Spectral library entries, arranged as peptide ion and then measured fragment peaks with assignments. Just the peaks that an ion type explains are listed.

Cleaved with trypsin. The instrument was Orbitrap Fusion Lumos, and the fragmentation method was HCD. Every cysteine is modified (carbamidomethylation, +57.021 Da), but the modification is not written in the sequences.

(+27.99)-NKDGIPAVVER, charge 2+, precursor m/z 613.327
175.12/628(y1) 244.13/162(internal KD) 253.13/1111(b2-H2O) 254.11/475(b2-NH3)
268.16/205(internal GIP) 271.14/310(b2) 367.23/113(internal PAVV) 368.15/762(b3-H2O)
369.14/370(b3-NH3) 386.16/1257(b3) 403.23/233(y3) 414.23/102(internal KDGI)
425.18/193(b4-H2O) 426.16/129(b4-NH3) 443.19/637(b4) 502.29/144(y4)
528.27/1390(a5) 538.26/534(b5-H2O) 539.24/146(b5-NH3) 542.31/105(y10++)
556.27/377(b5) 573.33/243(y5) 604.32/322(parent-H2O++) 653.36/273(y6-NH3)
670.38/9999(y6) 783.47/337(y7) 840.49/2190(y8) 955.52/2097(y9)
Reliability: high, 85%

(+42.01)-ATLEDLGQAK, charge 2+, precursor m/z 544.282
129.10/3999(y1-H2O) 130.09/785(y1-NH3) 147.11/1618(y1) 186.09/420(internal GQ)
187.11/4316(a2) 187.14/2842(internal TL-CO) 197.09/6313(b2-H2O) 197.13/592(internal TL-H2O)
200.14/629(y2-H2O) 201.12/404(y2-NH3) 215.10/3266(b2) 215.14/1507(internal TL)
218.15/1567(y2) 229.12/659(internal DL) 243.13/774(internal LE) 245.08/802(internal ED)
299.17/778(internal LGQ) 310.17/1470(b3-H2O) 329.18/496(y3-NH3) 346.21/918(y3)
358.16/1434(internal LED) 403.23/3945(y4) 414.20/640(internal DLGQ) 428.23/647(y8-H2O++)
428.73/671(y8-H2O++ iso1) 516.31/4538(y5) 572.25/498(b5) 631.34/6069(y6)
760.38/9999(y7) 856.44/646(y8-NH3) 873.46/9896(y8) 974.51/2396(y9)
Reliability: high, 90%

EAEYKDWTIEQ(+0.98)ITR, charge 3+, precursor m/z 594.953
159.09/415(Imm-W) 173.09/662(a2) 175.12/902(y1) 183.08/499(b2-H2O)
187.14/378(internal TI-CO) 197.13/149(internal TI-H2O) 201.09/283(b2) 215.14/542(internal TI)
241.08/170(internal EQ(+0.98)-H2O) 243.13/355(internal IE) 244.13/129(internal KD) 259.09/251(internal EQ(+0.98))
259.14/638(y2-NH3) 276.17/1286(y2) 292.16/425(internal YK) 302.11/186(internal DW)
312.12/385(b3-H2O) 330.13/249(b3) 372.17/196(internal IEQ(+0.98)) 372.22/186(y3-NH3)
389.25/1819(y3) 403.16/269(internal DWT) 407.19/243(internal YKD) 430.21/200(internal KDW)
475.18/197(b4-H2O) 500.28/470(y4-H2O) 503.22/122(b8-H2O++) 518.29/4104(y4)
531.25/437(internal KDWT) 536.23/138(internal EYKD) 593.27/212(internal YKDW) 629.32/1363(y5-H2O)
636.83/114(y10-H2O++) 645.83/413(y10++) 647.33/9999(y5) 718.30/1383(b6-H2O)
727.37/130(y11++) 727.87/168(y11++ iso1) 736.31/267(b6) 742.40/156(y6-H2O)
760.42/3823(y6) 782.88/229(y12-H2O++) 843.45/160(y7-H2O) 861.46/1207(y7)
904.38/688(b7-H2O) 922.39/217(b7) 1005.42/1269(b8-H2O) 1023.43/401(b8)
1047.54/663(y8) 1118.51/175(b9-H2O) 1162.57/1130(y9) 1290.66/135(y10)
Reliability: very high, 99%